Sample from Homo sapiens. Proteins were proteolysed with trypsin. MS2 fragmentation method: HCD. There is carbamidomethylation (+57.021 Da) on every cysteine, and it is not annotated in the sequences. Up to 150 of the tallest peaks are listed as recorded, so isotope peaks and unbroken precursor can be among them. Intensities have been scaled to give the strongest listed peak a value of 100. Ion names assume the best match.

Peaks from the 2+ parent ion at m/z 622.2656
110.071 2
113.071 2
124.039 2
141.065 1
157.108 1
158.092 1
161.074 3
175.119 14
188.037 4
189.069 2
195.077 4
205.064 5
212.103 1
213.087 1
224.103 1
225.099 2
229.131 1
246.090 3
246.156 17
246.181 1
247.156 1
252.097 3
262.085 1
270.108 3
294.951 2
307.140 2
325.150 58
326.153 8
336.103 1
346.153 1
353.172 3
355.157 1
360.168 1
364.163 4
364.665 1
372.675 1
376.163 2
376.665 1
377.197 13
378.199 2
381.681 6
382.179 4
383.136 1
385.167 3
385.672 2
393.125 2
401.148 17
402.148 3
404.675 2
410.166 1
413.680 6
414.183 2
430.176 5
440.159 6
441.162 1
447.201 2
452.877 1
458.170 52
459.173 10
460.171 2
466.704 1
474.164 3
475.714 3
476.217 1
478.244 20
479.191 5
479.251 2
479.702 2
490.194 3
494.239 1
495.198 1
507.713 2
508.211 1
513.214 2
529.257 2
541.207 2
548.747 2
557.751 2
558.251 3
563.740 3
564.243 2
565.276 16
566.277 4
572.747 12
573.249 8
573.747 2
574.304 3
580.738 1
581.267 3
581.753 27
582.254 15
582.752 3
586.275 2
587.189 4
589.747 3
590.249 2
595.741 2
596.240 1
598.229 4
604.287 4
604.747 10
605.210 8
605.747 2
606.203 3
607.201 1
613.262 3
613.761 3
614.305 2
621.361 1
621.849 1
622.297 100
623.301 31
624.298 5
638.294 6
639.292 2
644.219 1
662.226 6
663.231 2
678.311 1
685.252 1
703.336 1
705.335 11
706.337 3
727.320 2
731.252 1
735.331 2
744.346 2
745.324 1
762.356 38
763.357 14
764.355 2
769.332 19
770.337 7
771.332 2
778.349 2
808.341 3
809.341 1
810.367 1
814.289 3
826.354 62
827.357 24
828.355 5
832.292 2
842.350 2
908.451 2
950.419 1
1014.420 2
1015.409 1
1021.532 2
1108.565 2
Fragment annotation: {"175.119": "y1 +R", "246.156": "y2 +A", "377.197": "y3 +M", "478.244": "y4 +T", "565.276": "y5 +S", "769.332": "y7 +M[Oxidation]G", "385.167": "y7²⁺", "826.354": "y8 +G", "413.680": "y8²⁺", "1014.420": "y10 +GM", "507.713": "y10²⁺", "157.108": "y1-H2O", "158.092": "y1-NH3", "229.131": "y2-NH3", "360.168": "y3-NH3", "604.287": "y6-H2O", "705.335": "y7-CH4SO", "353.172": "y7-CH4SO²⁺", "376.163": "y7-H2O²⁺", "762.356": "y8-CH4SO", "808.341": "y8-H2O", "381.681": "y8-CH4SO²⁺", "404.675": "y8-H2O²⁺", "950.419": "y10-CH4SO", "475.714": "y10-CH4SO²⁺", "212.103": "b2-H2O", "213.087": "b2-NH3", "270.108": "b3-NH3", "401.148": "b4-NH3", "458.170": "b5-NH3", "605.210": "b6-NH3", "662.226": "b7-NH3", "613.262": "precursor-H2O²⁺", "161.074": "internal GM-CO", "189.069": "internal GM", "205.064": "internal GM[Oxidation]", "246.090": "internal GMG", "262.085": "internal GM[Oxidation]G", "336.103": "internal MGM[Oxidation]", "393.125": "internal GMGM[Oxidation]", "247.156": "y2 isotope", "376.665": "y7-H2O²⁺ isotope", "378.199": "y3 isotope", "382.179": "y8-CH4SO²⁺ isotope", "385.672": "y7²⁺ isotope", "402.148": "b4-NH3 isotope", "414.183": "y8²⁺ isotope", "459.173": "b5-NH3 isotope", "476.217": "y10-CH4SO²⁺ isotope", "479.251": "y4 isotope", "508.211": "y10²⁺ isotope", "566.277": "y5 isotope", "613.761": "precursor-H2O²⁺ isotope", "663.231": "b7-NH3 isotope", "706.337": "y7-CH4SO isotope", "763.357": "y8-CH4SO isotope", "764.355": "y8-CH4SO 2nd isotope", "770.337": "y7 isotope", "809.341": "y8-H2O isotope", "827.357": "y8 isotope", "828.355": "y8 2nd isotope"}
What it could be:
#1 QTGMGM[Oxidation]GSTMAR [99%]
Modifications: oxidation on M6 | Elemental formula: C46H82N16O18S3 | Precursor mass error: +0.9 ppm | Intensity explained: 51% | Bond coverage: 8 of 11 | Protein match: Solute carrier family 22 member 6 (SLC22A6, Q4U2R8) | Organism: Homo sapiens